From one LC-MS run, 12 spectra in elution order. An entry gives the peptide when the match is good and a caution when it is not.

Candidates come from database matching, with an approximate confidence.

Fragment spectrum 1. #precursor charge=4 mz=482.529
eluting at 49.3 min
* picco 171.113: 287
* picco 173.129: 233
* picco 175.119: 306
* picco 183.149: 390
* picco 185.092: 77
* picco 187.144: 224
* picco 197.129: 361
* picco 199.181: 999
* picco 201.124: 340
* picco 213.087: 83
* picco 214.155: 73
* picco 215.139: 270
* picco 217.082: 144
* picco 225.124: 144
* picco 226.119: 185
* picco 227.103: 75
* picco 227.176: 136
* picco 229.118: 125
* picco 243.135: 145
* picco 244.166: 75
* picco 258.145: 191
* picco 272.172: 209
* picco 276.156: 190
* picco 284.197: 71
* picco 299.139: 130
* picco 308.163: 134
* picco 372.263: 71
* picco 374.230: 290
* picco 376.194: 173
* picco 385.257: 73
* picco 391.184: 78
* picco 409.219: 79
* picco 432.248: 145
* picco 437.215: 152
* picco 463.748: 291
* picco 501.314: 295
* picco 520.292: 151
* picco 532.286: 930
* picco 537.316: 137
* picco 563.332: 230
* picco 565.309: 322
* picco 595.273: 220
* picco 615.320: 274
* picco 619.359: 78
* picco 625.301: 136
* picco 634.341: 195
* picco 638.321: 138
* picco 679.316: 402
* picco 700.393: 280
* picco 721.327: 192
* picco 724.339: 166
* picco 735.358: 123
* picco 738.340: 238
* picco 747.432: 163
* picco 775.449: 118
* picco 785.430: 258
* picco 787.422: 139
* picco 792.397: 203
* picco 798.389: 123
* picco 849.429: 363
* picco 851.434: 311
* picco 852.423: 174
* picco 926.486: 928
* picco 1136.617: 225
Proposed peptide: IIKVEAHPIPEHYRPK
ID confidence: highly likely, 90%
Also possible: none in contention
Mods: none
Calculated mass: 1926.0840 Da
Peak assignments:
- a2, 199.181
- b2, 227.176
- y2, 244.166
- VEAH internal, 437.215
- y7²⁺, 463.748
- b9²⁺, 501.314
- y8²⁺, 520.292
- y4, 563.332
- y5, 700.393
- y7, 926.486
- y9, 1136.617

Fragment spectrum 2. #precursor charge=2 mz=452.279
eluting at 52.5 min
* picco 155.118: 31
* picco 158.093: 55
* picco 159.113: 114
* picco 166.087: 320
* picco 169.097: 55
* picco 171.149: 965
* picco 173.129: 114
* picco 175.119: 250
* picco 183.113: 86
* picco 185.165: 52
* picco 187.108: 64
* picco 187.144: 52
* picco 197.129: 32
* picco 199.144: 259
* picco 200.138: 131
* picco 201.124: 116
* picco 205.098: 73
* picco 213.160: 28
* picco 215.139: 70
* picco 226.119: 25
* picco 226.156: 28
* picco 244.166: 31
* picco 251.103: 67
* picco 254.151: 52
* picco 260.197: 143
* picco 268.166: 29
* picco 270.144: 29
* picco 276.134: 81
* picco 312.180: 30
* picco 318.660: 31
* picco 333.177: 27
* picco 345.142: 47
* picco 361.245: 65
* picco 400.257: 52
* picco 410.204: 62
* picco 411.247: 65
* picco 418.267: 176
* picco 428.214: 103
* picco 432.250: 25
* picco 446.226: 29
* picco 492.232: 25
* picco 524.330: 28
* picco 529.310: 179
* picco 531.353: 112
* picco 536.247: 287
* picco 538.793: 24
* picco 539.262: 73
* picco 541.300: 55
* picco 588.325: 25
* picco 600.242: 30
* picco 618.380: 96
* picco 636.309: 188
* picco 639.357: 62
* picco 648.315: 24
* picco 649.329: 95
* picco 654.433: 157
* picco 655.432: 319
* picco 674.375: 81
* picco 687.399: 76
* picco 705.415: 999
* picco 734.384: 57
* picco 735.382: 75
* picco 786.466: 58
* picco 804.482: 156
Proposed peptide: VVSSIGTLK
ID confidence: almost certain, 99%
Also possible: none in contention
Mods: none
Calculated mass: 902.5437 Da
Peak assignments:
- VS-CO internal, 159.113
- VS-H2O internal, 169.097
- a2, 171.149
- VS internal, 187.108
- TL-CO internal, 187.144
- TL-H2O internal, 197.129
- b2, 199.144
- y4-NH3²⁺, 201.124
- TL internal, 215.139
- y2, 260.197
- b3-H2O, 268.166
- y3, 361.245
- y4-H2O, 400.257
- y4, 418.267
- y5, 531.353
- y6, 618.380
- y7-H2O, 687.399
- y7, 705.415
- y8-H2O, 786.466
- y8, 804.482

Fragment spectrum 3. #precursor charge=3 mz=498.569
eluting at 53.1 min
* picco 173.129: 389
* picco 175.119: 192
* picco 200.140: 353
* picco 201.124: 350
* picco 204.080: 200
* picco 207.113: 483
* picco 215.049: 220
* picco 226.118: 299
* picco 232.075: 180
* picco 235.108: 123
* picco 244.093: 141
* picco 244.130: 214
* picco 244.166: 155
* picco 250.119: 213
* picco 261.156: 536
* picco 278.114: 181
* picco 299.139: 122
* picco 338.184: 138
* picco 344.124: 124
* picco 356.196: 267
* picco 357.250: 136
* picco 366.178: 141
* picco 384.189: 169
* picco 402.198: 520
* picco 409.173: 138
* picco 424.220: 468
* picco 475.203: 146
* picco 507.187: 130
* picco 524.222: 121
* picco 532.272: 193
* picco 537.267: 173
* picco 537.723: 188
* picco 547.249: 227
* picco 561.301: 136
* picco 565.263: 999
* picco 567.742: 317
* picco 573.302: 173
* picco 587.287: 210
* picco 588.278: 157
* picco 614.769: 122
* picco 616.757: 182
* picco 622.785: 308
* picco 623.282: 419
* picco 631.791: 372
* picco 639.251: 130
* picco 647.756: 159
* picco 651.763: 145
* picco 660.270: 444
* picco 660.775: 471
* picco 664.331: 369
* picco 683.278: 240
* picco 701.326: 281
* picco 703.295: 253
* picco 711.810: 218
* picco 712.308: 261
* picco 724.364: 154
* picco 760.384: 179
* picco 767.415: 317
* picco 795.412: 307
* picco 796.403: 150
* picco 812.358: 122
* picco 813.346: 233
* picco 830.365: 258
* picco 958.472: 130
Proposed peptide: no peptide assigned

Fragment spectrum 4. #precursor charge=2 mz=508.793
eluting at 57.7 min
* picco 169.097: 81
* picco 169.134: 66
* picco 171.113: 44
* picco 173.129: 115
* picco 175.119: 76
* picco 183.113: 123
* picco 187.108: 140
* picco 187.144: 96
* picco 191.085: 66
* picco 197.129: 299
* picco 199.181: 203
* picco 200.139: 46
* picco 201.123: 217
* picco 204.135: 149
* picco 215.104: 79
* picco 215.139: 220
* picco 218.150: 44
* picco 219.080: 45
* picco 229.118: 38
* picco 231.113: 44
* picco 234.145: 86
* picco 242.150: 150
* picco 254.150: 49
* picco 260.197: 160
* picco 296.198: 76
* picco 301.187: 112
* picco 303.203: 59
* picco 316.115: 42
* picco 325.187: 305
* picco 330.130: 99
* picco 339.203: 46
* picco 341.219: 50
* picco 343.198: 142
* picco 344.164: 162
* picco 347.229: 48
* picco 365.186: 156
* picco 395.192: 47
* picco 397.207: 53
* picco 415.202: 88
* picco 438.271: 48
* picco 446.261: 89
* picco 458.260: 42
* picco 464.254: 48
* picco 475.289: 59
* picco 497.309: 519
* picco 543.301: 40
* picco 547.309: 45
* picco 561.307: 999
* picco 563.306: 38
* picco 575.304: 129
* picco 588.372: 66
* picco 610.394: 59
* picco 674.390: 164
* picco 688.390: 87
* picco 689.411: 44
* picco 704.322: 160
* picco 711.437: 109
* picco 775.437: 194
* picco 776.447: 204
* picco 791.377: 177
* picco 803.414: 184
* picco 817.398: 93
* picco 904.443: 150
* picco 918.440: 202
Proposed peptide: AAVTIPVM[+15.9949]AK
ID confidence: highly likely, 95%
Also possible: none in contention
Mods: oxidation on M8
Calculated mass: 1015.5736 Da
Peak assignments:
- y2-H2O, 200.139
- y2-NH3, 201.123
- y2, 218.150
- b3, 242.150
- y3-CH4SO, 301.187
- b4-H2O, 325.187
- b4, 343.198
- PVM[+15.9949] internal, 344.164
- y3, 365.186
- PVM[+15.9949]A internal, 415.202
- b5-H2O, 438.271
- y4, 464.254
- y5-CH4SO, 497.309
- y5, 561.307
- y6-CH4SO, 610.394
- y6, 674.390
- y7-CH4SO, 711.437
- y7, 775.437

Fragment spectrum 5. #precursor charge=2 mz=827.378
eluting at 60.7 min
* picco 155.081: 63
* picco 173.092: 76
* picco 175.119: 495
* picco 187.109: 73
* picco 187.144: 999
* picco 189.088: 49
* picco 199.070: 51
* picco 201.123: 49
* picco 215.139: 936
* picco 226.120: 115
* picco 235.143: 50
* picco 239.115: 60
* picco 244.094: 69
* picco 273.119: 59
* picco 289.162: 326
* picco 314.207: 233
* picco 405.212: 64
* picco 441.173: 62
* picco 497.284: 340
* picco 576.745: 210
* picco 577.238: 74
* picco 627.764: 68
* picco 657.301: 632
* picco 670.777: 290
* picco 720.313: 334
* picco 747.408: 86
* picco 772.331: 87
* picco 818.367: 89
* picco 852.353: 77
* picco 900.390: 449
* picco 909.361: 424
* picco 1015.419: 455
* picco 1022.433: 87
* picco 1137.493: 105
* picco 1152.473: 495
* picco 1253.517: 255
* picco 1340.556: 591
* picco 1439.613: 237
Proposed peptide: not identified

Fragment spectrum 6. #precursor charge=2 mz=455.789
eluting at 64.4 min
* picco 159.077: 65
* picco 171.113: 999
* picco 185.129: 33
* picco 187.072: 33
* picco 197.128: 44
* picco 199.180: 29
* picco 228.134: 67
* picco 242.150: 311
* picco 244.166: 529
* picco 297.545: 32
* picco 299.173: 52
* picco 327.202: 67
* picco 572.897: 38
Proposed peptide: no peptide assigned

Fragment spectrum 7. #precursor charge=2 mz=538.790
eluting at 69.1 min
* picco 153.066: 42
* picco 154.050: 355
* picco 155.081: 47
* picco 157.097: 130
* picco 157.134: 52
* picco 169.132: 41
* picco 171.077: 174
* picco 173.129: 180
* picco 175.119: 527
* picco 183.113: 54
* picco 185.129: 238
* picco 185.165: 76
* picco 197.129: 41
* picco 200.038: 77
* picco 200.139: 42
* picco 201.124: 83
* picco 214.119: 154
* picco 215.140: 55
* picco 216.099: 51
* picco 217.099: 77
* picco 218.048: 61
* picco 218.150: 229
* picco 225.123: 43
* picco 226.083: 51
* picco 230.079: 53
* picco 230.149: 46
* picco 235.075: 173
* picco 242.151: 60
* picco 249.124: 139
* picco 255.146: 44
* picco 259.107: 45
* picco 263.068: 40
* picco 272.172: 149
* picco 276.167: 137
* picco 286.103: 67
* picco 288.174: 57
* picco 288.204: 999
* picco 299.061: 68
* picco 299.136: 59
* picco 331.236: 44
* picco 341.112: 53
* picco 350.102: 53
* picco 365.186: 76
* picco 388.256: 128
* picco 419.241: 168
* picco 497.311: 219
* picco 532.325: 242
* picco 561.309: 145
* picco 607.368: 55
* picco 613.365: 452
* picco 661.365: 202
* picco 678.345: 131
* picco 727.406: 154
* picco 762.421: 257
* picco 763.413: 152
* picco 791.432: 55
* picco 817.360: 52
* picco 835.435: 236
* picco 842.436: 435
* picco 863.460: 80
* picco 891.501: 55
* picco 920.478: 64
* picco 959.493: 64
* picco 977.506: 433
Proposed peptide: none found

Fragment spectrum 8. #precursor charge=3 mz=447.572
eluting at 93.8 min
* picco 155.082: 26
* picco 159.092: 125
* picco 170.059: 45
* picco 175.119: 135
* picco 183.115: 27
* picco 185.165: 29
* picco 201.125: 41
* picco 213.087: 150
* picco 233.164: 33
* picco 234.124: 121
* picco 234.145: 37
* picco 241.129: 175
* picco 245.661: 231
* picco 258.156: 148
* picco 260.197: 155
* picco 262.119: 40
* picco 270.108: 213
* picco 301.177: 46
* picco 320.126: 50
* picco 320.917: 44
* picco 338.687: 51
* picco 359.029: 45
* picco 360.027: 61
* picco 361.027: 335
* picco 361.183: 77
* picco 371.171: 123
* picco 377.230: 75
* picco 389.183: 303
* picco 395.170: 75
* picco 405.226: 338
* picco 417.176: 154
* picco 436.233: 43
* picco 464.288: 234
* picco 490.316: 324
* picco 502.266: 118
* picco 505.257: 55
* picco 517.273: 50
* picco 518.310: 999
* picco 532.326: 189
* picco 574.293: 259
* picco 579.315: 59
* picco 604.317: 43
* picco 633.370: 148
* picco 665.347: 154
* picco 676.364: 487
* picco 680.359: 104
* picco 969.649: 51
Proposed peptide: TRFLM[+15.9949]PDGFLK
ID confidence: almost certain, 99%
Also possible: none in contention
Mods: oxidation on M5
Calculated mass: 1339.6958 Da
Peak assignments:
- PD internal, 213.087
- b2-NH3, 241.129
- b2, 258.156
- y2, 260.197
- PDG internal, 270.108
- DGF internal, 320.126
- y6²⁺, 338.687
- a3, 377.230
- b3, 405.226
- PDGF internal, 417.176
- y4, 464.288
- a4, 490.316
- b4, 518.310
- y5, 579.315
- b5, 665.347
- y6, 676.364

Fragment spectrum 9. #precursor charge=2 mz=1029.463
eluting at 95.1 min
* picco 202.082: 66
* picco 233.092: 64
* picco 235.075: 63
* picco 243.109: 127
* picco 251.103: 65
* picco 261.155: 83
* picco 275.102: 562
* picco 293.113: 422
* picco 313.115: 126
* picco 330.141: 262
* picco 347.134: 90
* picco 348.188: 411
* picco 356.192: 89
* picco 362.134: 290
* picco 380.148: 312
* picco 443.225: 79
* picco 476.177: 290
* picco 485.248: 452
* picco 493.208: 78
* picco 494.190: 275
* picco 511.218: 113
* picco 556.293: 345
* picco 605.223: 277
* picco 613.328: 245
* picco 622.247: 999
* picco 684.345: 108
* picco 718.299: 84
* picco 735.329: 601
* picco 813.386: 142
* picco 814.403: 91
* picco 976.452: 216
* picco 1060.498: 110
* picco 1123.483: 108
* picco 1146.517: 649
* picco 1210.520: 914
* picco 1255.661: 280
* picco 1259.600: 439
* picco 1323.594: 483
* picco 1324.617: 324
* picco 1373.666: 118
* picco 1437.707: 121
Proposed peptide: no reliable match

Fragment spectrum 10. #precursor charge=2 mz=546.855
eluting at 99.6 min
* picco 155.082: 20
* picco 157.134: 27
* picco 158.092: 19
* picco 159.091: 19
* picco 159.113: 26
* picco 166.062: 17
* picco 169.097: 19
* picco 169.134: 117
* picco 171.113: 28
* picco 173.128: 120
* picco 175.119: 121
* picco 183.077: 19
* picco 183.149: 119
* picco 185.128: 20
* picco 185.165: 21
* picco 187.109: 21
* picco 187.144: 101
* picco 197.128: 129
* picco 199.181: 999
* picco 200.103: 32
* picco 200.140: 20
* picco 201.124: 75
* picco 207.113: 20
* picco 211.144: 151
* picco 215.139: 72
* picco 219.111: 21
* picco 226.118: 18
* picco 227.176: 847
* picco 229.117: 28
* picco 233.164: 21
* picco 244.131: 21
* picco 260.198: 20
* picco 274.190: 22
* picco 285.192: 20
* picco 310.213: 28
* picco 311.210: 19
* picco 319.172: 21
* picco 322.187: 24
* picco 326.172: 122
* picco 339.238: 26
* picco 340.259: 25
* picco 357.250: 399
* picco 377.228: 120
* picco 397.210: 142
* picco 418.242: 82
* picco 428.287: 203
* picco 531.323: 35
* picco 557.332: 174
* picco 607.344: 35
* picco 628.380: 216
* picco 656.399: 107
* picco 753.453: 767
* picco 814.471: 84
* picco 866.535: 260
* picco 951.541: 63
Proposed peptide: IILPVEAPIK
ID confidence: almost certain, 98%
Also possible: none in contention
Mods: none
Calculated mass: 1091.6954 Da
Peak assignments:
- AP internal, 169.097
- PV-CO internal, 169.134
- LP-CO internal, 183.149
- PV internal, 197.128
- a2, 199.181
- VE-CO internal, 201.124
- LP internal, 211.144
- b2, 227.176
- VE internal, 229.117
- y2, 260.198
- LPV internal, 310.213
- PVE internal, 326.172
- y3-H2O, 339.238
- b3, 340.259
- y3, 357.250
- y7²⁺, 377.228
- PVEA internal, 397.210
- y4, 428.287
- y5, 557.332
- PVEAPI internal, 607.344
- y6, 656.399
- y7, 753.453
- y8, 866.535

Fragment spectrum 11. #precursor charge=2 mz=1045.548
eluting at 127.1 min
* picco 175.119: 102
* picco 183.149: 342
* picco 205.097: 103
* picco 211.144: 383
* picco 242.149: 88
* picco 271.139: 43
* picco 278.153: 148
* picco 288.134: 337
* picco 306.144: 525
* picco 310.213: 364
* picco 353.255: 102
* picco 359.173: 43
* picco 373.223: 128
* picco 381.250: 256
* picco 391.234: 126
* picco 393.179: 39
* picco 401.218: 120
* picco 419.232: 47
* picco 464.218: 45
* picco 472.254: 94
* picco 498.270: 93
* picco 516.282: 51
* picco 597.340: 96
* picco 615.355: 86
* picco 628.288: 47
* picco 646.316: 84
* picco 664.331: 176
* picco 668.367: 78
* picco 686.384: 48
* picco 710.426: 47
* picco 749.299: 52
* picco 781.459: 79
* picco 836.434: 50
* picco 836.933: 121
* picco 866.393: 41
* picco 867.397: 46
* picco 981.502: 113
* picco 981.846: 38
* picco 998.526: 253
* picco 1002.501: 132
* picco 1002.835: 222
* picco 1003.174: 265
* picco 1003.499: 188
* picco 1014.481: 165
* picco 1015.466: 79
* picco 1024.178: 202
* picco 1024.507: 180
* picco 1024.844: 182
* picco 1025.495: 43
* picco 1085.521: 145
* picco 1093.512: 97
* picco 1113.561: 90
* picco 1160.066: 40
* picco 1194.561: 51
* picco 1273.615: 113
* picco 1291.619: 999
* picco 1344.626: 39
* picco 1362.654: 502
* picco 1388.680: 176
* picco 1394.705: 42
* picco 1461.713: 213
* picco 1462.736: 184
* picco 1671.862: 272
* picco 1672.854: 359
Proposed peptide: unassigned

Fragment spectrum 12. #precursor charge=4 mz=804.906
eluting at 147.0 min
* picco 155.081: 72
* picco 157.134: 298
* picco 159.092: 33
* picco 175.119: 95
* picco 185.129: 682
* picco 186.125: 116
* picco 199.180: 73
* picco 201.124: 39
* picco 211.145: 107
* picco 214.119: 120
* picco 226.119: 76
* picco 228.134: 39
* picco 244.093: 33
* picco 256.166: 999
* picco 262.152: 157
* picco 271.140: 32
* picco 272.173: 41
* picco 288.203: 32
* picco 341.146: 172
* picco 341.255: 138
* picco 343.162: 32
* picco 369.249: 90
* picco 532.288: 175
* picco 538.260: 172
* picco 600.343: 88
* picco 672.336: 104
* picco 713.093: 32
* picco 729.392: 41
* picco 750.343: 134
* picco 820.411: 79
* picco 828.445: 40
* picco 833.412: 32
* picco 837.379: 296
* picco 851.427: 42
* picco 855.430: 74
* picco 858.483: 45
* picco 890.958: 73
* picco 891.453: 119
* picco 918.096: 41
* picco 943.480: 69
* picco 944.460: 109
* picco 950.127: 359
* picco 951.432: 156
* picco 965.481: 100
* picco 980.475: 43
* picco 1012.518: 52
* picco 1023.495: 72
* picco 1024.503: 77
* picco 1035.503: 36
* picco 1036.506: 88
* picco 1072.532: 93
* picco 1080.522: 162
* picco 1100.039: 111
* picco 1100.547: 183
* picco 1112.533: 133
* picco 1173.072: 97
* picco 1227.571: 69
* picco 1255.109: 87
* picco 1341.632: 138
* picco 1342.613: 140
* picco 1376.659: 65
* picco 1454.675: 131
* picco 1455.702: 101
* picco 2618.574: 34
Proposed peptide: none found

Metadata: The digest was prepared with trypsin. The mass spectrometer used for acquisition was Q Exactive.